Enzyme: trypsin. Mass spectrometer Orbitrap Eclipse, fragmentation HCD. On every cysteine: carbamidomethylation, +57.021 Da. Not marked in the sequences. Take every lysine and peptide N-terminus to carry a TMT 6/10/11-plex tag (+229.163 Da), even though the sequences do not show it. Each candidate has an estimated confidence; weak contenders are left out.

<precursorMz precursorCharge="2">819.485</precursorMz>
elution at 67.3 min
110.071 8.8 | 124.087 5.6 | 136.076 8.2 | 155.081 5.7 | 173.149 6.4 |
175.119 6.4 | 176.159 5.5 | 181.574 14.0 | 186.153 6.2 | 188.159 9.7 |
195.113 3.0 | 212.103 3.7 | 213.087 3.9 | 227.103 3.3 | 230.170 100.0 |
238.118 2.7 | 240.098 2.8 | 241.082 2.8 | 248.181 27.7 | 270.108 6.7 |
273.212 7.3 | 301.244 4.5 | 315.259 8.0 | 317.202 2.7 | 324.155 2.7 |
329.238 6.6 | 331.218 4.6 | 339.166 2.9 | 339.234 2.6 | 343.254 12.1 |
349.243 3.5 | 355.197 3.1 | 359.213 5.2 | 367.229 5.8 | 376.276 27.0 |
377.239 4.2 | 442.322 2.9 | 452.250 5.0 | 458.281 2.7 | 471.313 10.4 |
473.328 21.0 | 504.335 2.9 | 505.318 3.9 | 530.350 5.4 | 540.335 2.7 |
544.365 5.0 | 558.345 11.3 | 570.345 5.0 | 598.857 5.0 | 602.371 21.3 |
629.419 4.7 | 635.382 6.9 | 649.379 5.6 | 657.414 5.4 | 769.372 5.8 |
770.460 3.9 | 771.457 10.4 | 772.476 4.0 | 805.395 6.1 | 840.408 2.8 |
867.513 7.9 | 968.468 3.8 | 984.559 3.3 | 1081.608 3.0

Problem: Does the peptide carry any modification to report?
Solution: Negative.

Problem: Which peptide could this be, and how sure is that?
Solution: LQSVNPPEAPK, 0.99

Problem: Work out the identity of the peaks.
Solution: 230.170 (whole tag), 315.259 (a1), 324.155 (int. PPE), 343.254 (b1), 376.276 (y1), 471.313 (b2), 473.328 (y2), 530.350 (a3), 540.335 (b3-H2O), 544.365 (y3), 558.345 (b3), 629.419 (a4), 657.414 (b4), 770.460 (y5), 771.457 (b5), 867.513 (y6)

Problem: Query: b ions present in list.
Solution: b1, b2, b3, b4 and b5.

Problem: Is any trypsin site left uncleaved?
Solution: No, none.

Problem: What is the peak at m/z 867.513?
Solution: The annotation at m/z 867.513 is y6, which stands for the last 6 residues (PPEAPK), charge 1+.

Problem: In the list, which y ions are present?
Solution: y1, y2, y3, y5 and y6.